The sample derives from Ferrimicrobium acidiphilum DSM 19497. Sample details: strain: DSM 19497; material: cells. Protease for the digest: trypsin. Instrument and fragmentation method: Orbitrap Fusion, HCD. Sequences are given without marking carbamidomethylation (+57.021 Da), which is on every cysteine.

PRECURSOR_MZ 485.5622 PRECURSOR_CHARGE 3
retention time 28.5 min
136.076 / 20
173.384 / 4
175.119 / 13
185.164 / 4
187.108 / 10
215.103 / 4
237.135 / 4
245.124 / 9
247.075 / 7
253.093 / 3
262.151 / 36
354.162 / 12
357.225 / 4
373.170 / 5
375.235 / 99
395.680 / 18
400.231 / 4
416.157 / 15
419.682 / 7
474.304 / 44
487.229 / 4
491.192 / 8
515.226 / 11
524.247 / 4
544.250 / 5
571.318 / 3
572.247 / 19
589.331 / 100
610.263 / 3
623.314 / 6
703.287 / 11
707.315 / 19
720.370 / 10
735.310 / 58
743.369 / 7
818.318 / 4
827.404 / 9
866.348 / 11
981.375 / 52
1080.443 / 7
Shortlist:
* YDHVGYMDVISR: 99%
Theoretical neutral mass: 1453.6660 Da; Bond coverage: 9 of 11; Protein: Uridylate kinase (pyrH, A0A0D8FYI8); Order taken from the database: Y1-H3
Annotation: 136.08 imm Y; 175.12 y1; 187.11 internal-DV-28; 215.10 internal-DV; 237.14 internal-HV; 245.12 y2-17; 247.08 internal-MD; 253.09 internal-DH; 262.15 y2; 357.23 y3-18; 375.24 y3; 416.16 b3; 474.30 y4; 487.23 a4; 491.19 b8^2+; 515.23 b4; 544.25 a5; 571.32 y5-18; 572.25 b5; 589.33 y5; 707.32 a6; 720.37 y6; 735.31 b6; 866.35 b7; 981.38 b8; 1080.44 b9